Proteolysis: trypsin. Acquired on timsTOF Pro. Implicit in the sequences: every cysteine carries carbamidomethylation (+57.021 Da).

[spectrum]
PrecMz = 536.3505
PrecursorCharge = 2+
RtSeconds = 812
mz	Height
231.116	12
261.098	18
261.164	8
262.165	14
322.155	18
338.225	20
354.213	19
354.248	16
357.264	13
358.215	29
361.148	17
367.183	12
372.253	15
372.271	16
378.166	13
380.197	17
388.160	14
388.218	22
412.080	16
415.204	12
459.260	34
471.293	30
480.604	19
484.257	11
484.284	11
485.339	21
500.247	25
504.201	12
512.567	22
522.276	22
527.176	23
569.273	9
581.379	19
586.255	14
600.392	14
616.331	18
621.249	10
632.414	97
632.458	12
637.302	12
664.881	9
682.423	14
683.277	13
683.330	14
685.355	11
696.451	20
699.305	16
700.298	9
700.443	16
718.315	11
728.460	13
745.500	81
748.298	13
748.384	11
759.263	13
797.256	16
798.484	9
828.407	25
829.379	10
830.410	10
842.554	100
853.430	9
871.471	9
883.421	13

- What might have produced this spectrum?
  #1 KTPIFIKPK, fairly high

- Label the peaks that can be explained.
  {"354.248": "y3-H2O", "358.215": "internal PIF", "459.260": "internal TPIF", "632.414": "y5", "696.451": "internal PIFIKP", "700.443": "b6", "745.500": "y6", "842.554": "y7"}